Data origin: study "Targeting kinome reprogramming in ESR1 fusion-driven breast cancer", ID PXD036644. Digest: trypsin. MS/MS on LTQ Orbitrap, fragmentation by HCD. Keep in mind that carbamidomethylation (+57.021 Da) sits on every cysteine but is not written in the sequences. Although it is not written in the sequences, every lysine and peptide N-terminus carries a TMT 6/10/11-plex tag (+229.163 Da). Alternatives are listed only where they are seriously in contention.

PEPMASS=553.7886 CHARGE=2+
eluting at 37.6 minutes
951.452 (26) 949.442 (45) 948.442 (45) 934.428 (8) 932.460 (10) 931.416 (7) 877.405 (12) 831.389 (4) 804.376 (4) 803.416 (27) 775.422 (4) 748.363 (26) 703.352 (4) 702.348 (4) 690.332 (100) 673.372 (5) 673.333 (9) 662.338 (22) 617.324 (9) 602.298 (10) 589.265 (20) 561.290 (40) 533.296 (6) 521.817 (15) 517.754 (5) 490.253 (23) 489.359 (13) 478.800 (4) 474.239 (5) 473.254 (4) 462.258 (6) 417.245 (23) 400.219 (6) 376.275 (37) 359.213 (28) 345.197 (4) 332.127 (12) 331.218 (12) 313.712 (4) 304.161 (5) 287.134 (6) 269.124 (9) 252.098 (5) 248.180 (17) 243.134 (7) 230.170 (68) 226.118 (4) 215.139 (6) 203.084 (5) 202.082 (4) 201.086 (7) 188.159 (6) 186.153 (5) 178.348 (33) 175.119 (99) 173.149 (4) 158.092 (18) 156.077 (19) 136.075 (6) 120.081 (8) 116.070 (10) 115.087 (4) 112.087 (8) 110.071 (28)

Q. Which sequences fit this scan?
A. EMAELER (99%)

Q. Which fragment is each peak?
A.
mz,ion
690.332,b4
175.119,y1
230.170,tag ion
561.290,b3
359.213,b1
803.416,b5
748.363,y6
417.245,y3
490.253,b2
662.338,a4
158.092,y1-NH3
331.218,a1
332.127,MAE internal
932.460,b6
617.324,y5
112.087,Imm-R-NH3
243.134,EL internal
201.086,AE internal
533.296,a3
287.134,y2-NH3
462.258,a2
215.139,EL-CO internal
400.219,y3-NH3
304.161,y2
203.084,MA internal
775.422,a5

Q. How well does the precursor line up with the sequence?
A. The theoretical value, m/z 553.7893, yields a relative error of -1.3 ppm.